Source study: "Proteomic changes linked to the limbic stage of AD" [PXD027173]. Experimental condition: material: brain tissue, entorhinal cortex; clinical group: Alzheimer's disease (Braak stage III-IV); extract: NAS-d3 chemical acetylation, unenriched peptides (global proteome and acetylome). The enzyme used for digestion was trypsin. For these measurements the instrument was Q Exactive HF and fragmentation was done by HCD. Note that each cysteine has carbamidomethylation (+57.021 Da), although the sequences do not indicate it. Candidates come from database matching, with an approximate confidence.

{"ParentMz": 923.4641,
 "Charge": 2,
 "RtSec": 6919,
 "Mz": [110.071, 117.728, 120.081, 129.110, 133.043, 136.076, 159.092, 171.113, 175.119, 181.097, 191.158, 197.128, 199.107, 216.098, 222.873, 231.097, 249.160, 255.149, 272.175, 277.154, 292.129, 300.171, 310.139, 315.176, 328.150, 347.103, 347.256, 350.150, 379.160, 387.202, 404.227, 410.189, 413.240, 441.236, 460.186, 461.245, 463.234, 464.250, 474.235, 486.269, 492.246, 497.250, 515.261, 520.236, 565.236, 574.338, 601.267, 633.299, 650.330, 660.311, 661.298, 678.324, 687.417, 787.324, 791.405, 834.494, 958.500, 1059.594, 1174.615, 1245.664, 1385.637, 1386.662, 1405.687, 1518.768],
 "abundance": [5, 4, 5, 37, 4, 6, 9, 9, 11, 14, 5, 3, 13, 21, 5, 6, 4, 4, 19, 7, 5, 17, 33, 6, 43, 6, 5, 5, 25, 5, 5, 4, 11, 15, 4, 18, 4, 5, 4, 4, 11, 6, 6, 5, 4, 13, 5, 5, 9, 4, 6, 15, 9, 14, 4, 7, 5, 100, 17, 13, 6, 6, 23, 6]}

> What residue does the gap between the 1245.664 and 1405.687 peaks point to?
They sit 160.023 apart, and that matches cysteine (C) with carbamidomethylation (residue mass 160.031).

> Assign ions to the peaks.
  175.119 y1 +R
  404.227 y4 +GAT
  461.245 y5 +G
  574.338 y6 +I
  687.417 y7 +I
  834.494 y8 +F
  1059.594 y10 +PQ
  1174.615 y11 +D
  1245.664 y12 +A
  1405.687 y13 +C
  1518.768 y14 +I
  199.107 b2 +PT
  328.150 b3 +E
  441.236 b4 +I
  601.267 b5 +C
  787.324 b7 +AD
  387.202 y4-NH3
  181.097 b2-H2O
  310.139 b3-H2O
  171.113 a2
  413.240 a4
  231.097 internal-TE
  347.103 internal-CAD
  460.186 internal-ICAD
  486.269 internal-PQFI
  120.081 imm F
  133.043 imm C(cam)

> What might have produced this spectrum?
PTEICADPQFIIGGATR - 0.99

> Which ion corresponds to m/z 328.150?
At m/z 328.150 the ion is b3, which denotes the first 3 residues (PTE), charge 1+.

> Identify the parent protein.
Calpain-2 catalytic subunit (CAPN2, P17655), residues 78 to 94.